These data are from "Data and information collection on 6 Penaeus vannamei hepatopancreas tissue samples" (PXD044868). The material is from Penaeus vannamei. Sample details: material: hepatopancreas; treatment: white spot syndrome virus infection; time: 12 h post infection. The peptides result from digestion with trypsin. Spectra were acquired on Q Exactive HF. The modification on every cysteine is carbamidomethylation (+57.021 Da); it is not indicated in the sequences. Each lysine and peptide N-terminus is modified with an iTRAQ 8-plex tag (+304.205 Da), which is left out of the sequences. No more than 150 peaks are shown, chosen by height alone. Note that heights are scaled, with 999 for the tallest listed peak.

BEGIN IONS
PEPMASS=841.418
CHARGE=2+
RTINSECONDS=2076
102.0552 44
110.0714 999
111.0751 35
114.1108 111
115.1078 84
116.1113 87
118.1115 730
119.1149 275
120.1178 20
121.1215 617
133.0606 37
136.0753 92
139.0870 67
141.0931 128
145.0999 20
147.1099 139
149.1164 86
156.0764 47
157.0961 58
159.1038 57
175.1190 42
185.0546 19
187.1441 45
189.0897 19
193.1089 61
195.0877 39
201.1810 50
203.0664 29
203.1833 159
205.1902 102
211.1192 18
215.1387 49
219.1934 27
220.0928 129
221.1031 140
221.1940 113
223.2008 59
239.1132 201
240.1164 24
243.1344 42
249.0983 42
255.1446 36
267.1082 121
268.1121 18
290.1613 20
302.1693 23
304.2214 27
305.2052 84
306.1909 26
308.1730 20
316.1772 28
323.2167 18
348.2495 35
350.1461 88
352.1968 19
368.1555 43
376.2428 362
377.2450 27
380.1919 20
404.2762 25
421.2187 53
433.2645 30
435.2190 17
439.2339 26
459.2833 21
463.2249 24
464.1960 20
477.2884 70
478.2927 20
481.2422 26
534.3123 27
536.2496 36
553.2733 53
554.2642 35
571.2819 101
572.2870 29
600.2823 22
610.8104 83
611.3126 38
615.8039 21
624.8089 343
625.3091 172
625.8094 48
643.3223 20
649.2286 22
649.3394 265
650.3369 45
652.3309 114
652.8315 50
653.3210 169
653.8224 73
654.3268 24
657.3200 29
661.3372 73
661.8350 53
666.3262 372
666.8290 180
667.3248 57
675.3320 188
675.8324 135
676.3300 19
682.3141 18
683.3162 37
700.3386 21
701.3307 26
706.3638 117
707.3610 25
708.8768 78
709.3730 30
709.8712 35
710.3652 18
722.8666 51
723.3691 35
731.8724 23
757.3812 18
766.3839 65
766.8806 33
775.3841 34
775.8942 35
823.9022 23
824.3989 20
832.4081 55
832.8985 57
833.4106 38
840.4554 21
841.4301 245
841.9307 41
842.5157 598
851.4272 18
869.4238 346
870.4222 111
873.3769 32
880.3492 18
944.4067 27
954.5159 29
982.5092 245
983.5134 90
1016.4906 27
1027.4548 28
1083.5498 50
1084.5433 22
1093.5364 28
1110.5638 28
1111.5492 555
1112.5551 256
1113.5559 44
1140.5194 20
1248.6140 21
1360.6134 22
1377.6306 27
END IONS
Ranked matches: {"ATGDGYLEHTLSN": "99%"}
Modified residues: only the fixed ones; Formula: C65[13C]7H112N19[15N]O26; Calculated mass: 1680.8262 Da; Bond coverage: 12 of 12; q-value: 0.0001; Taxon: Penaeus vannamei; Measured neutral mass: 1680.821 Da; Cleavage: one end was not made by the enzyme; Residues the ladder does not order: none
Ions assigned: 133.0606 y1; 220.0928 y2; 571.2819 y5; 700.3386 y6; 376.2428 b1; 477.2884 b2; 534.3123 b3; 649.3394 b4; 706.3638 b5; 869.4238 b6; 982.5092 b7; 1111.5492 b8; 1248.6140 b9; 624.8089 b9^2+; 675.3320 b10^2+; 731.8724 b11^2+; 775.3841 b12^2+; 203.0664 y2-NH3; 553.2733 y5-H2O; 554.2642 y5-NH3; 682.3141 y6-H2O; 459.2833 b2-H2O; 851.4272 b6-H2O; 1093.5364 b8-H2O; 615.8039 b9-H2O^2+; 666.3262 b10-H2O^2+; 722.8666 b11-H2O^2+; 766.3839 b12-H2O^2+; 348.2495 a1; 841.4301 a6; 954.5159 a7; 1083.5498 a8; 832.4081 parent-H2O^2+; 832.8985 parent-NH3^2+; 187.1441 internal TL-CO; 211.1192 internal HT-CO; 215.1387 internal TL; 221.1031 internal HT-H2O; 239.1132 internal HT; 243.1344 internal LE; 249.0983 internal EH-H2O; 267.1082 internal EH; 302.1693 internal TLS; 350.1461 internal EHT-H2O; 352.1968 internal HTL; 368.1555 internal EHT; 380.1919 internal LEH; 102.0552 immonium E; 110.0714 immonium H; 136.0753 immonium Y; 114.1108 reporter; 115.1078 reporter; 116.1113 reporter; 118.1115 reporter; 119.1149 reporter; 120.1178 reporter; 121.1215 reporter; 111.0751 immonium H 13C; 240.1164 internal HT 13C; 268.1121 internal EH 13C; 377.2450 b1 13C; 478.2927 b2 13C; 572.2870 y5 13C; 625.3091 b9^2+ 13C; 625.8094 b9^2+ 13C2; 650.3369 b4 13C; 666.8290 b10-H2O^2+ 13C; 667.3248 b10-H2O^2+ 13C2; 675.8324 b10^2+ 13C; 676.3300 b10^2+ 13C2; 707.3610 b5 13C; 723.3691 b11-H2O^2+ 13C; 766.8806 b12-H2O^2+ 13C; 870.4222 b6 13C; 983.5134 b7 13C; 1112.5551 b8 13C; 1113.5559 b8 13C2